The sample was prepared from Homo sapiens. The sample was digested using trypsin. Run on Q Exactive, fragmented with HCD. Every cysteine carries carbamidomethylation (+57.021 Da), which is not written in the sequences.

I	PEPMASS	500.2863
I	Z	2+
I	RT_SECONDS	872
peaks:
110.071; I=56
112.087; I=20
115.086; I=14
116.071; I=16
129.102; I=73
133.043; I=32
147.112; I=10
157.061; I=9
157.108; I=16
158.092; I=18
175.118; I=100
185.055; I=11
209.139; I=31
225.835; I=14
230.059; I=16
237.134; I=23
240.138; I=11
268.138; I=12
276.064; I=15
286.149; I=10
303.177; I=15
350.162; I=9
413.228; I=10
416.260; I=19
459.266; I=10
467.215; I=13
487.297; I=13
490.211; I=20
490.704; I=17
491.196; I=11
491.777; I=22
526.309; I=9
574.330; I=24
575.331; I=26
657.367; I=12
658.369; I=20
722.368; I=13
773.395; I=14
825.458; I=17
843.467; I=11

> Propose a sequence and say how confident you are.
RQQLLADR
P(correct): 0.98

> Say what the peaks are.
imm. R-17 at 112.09 | y1-18 at 157.11 | y1-17 at 158.09 | y1 at 175.12 | b2-17 at 268.14 | b3 at 413.23 | parent-17^2+ at 491.78 | b4 at 526.31 | b7 at 825.46 | y7 at 843.47

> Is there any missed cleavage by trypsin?
1, after R1.

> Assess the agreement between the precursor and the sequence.
The calculated m/z comes out at 500.2883, for an error of -4.1 ppm.